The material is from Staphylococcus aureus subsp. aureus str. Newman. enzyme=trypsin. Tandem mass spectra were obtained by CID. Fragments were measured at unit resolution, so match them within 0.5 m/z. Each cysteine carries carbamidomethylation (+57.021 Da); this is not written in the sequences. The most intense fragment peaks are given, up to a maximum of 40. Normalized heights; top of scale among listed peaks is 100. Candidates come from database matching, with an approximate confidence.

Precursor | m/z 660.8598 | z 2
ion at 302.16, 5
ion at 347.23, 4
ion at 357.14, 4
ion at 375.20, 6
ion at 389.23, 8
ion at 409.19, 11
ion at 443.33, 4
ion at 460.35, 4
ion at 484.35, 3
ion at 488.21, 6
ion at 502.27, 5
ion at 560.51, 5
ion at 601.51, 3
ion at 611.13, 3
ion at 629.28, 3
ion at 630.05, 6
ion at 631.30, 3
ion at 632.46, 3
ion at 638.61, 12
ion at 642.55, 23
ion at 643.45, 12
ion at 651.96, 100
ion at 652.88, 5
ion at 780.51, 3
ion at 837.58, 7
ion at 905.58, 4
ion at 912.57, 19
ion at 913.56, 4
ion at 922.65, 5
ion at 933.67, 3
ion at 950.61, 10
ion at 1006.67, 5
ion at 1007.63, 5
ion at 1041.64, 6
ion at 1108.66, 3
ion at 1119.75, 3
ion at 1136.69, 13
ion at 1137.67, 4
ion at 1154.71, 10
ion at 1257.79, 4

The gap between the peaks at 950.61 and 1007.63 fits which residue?
For a gap of 57.02, the match is glycine (G), with residue mass 57.02.

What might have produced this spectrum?
R[Label:13C(6)15N(4)]IEGTVNGIGER[Label:13C(6)15N(4)]
Estimated confidence: 99%

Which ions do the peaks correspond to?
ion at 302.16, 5 ?
ion at 347.23, 4 ?
ion at 357.14, 4 ?
ion at 375.20, 6 ?
ion at 389.23, 8 ?
ion at 409.19, 11 b3
ion at 443.33, 4 ?
ion at 460.35, 4 ?
ion at 484.35, 3 y4
ion at 488.21, 6 ?
ion at 502.27, 5 ?
ion at 560.51, 5 ?
ion at 601.51, 3 ?
ion at 611.13, 3 ?
ion at 629.28, 3 ?
ion at 630.05, 6 ?
ion at 631.30, 3 ?
ion at 632.46, 3 ?
ion at 638.61, 12 ?
ion at 642.55, 23 ?
ion at 643.45, 12 ?
ion at 651.96, 100 p-H2O++
ion at 652.88, 5 ?
ion at 780.51, 3 b7
ion at 837.58, 7 ?
ion at 905.58, 4 ?
ion at 912.57, 19 y9
ion at 913.56, 4 y9 isotope
ion at 922.65, 5 a9
ion at 933.67, 3 b9-NH3
ion at 950.61, 10 b9
ion at 1006.67, 5 ?
ion at 1007.63, 5 b10
ion at 1041.64, 6 y10
ion at 1108.66, 3 a11
ion at 1119.75, 3 b11-NH3
ion at 1136.69, 13 b11
ion at 1137.67, 4 ?
ion at 1154.71, 10 y11
ion at 1257.79, 4 ?

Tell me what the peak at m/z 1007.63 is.
Identity of m/z 1007.63: b10 - the first 10 residues (RIEGTVNGIG), charge 1+.